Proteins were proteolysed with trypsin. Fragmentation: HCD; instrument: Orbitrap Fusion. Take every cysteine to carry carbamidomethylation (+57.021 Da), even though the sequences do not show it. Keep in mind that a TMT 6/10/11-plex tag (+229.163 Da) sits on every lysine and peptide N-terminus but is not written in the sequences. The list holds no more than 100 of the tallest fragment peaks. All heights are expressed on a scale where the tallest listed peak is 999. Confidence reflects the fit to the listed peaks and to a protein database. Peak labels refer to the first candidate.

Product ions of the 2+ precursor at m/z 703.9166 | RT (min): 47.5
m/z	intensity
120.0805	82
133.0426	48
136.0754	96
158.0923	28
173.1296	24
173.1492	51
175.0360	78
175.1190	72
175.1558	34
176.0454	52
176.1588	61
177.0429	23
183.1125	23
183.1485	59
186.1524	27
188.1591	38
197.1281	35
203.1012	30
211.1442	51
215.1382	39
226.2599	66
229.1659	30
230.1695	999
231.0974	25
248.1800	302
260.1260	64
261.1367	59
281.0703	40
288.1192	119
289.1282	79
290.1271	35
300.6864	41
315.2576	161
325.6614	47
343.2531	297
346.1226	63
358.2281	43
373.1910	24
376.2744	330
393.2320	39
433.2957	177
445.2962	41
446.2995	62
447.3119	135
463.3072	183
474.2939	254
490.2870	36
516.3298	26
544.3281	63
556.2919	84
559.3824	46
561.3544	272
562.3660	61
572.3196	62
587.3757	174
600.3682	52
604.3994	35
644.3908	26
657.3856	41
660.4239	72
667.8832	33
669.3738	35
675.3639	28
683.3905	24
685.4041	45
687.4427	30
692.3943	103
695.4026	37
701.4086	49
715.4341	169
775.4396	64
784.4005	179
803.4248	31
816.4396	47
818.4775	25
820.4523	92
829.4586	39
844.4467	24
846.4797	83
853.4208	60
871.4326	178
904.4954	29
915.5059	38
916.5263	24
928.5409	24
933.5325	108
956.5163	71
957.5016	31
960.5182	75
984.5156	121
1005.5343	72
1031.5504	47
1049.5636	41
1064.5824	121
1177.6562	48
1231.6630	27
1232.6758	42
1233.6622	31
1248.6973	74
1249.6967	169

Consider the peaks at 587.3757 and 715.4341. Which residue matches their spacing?
For a gap of 128.0584, the match is glutamine (Q), with residue mass 128.0586.

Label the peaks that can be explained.
cleaved tag 230.1695 | a1 315.2576 | b1 343.2531 | int(MLQ) 373.1910 | y1 376.2744 | a2 446.2995 | y2 447.3119 | b2 474.2939 | y3-17 544.3281 | a3 559.3824 | y3 561.3544 | b3 587.3757 | y4-17 675.3639 | a4 687.4427 | y4 692.3943 | precursor-17^2+ 695.4026 | b4 715.4341 | y5-17 803.4248 | a5 818.4775 | y5 820.4523 | b5 846.4797 | y6 933.5325 | b6 960.5182 | b7 1031.5504 | y7 1064.5824

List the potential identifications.
LMLQMNAK [0.99]

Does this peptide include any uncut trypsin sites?
No, none.

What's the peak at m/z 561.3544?
The peak at m/z 561.3544 belongs to y3, i.e. the last 3 residues (NAK), charge 1+.

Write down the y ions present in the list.
y1, y2, y3, y4, y5, y6 and y7.

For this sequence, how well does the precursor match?
Referenced to the computed m/z of 703.9168, the error is -0.3 ppm.